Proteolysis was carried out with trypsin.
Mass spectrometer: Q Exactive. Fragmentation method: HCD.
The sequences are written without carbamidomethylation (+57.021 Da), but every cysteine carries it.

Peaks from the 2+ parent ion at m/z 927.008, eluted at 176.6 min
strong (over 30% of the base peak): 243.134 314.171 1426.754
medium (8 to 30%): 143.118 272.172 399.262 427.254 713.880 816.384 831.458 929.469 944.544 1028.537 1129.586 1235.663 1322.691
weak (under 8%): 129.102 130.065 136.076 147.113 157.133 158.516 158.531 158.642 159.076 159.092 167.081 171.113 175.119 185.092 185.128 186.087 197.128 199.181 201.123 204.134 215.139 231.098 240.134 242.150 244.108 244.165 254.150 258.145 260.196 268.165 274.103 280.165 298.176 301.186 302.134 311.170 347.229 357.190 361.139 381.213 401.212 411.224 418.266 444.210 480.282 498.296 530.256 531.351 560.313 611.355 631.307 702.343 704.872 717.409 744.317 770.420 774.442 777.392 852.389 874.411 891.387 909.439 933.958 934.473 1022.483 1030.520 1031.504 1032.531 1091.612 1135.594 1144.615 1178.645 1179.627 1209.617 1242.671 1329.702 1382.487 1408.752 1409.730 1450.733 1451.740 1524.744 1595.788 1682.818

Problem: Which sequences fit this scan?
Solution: LEAIPSLTVINATEEPR, 99%

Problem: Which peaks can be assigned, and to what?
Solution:
m/z 157.133: internal AI-CO
m/z 167.081: internal PS-H2O
m/z 175.119: y1
m/z 185.092: internal PS
m/z 185.128: internal AI
m/z 186.087: internal NA
m/z 201.123: internal SL
m/z 215.139: a2
m/z 231.098: internal TE
m/z 243.134: b2
m/z 272.172: y2
m/z 280.165: internal IPS-H2O
m/z 298.176: internal IPS
m/z 302.134: internal ATE
m/z 314.171: b3
m/z 399.262: a4
m/z 401.212: y3
m/z 411.224: internal EAIP
m/z 427.254: b4
m/z 530.256: y4
m/z 631.307: y5
m/z 702.343: y6
m/z 704.872: y13-H2O 2+
m/z 713.880: y13 2+
m/z 770.420: y14 2+
m/z 816.384: y7
m/z 929.469: y8
m/z 1028.537: y9
m/z 1129.586: y10
m/z 1242.671: y11
m/z 1329.702: y12
m/z 1408.752: y13-H2O
m/z 1409.730: y13-NH3
m/z 1426.754: y13

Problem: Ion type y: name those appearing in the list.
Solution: y1, y2, y3, y4, y5, y6, y7, y8, y9, y10, y11, y12, y13 and y14.